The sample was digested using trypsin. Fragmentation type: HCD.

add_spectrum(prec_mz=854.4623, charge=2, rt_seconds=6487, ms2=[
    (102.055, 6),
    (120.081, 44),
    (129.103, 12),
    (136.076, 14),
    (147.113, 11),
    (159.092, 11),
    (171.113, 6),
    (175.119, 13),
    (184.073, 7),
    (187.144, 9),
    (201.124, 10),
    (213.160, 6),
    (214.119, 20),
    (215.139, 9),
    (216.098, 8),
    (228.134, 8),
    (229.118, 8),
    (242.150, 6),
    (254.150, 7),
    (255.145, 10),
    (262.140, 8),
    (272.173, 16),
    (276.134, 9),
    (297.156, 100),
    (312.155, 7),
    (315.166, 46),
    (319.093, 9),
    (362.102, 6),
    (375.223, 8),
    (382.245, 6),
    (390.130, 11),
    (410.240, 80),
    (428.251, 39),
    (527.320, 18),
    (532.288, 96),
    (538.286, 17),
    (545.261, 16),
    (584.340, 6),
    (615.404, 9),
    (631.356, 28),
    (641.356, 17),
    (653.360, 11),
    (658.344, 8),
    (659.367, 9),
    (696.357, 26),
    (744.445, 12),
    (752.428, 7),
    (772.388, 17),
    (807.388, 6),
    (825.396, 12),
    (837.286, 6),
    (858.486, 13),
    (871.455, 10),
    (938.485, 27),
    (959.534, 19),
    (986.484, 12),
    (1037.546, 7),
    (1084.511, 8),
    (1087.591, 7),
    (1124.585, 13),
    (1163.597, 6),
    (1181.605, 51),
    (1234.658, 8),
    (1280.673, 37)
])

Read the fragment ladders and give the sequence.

The neutral mass of the precursor (m/z 854.4623, 2+) is 1706.910 Da.

Here is the y series, read from the C-terminus and starting from water plus a proton (19.018):
y1 147.113: +128.095 = K
y2 262.140: +115.027 = D
y3 375.223: +113.083 = L/I
y4 538.286: +163.063 = Y
y6 696.357: +158.071 = perhaps A + S, or G + T (order unknown)
y7 825.396: +129.039 = E
y8 938.485: +113.089 = L/I
y9 1037.546: +99.061 = V
y10 1124.585: +87.039 = S
y11 1181.605: +57.020 = G
y12 1280.673: +99.068 = V
Last y ion to whole peptide (MH+): 427.24 = a gap, left open

From a start of one proton (1.007), the b ions read from the N-terminal end:
b2 214.119: +213.112 = perhaps G + R, or N + V (order unknown)
b3 315.166: +101.047 = T
b4 428.251: +113.085 = L/I
b5 527.320: +99.069 = V
b6 584.340: +57.020 = G

Combined: [gap 213.112]TLVGSVLE[gap 158.071]YLDK. These steps give only the mass of each gap. Leu and Ile weigh the same, so both are written L.

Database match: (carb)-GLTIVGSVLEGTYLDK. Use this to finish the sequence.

Gap 213.112 -> (carb)-GL (213.111)
Gap 158.071 -> GT (158.069)
Whole peptide: calculated 1706.909 Da, measured 1706.910.

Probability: 99%
Fragment ions:
imm E	102.06
y1-H2O	129.10
imm Y	136.08
y1	147.11
int(LT-CO)	187.14
int(LD-CO)	201.12
int(IV)	213.16
b2	214.12
int(LT)	215.14
int(LD)	229.12
y2	262.14
b3-H2O	297.16
b3	315.17
y3	375.22
b4-H2O	410.24
b4	428.25
b5	527.32
y4	538.29
b6	584.34
b7-H2O	653.36
y6	696.36
b8-H2O	752.43
y7-H2O	807.39
y7	825.40
y8	938.49
y9	1037.55
y10	1124.59
y11-H2O	1163.60
y11	1181.61
y12	1280.67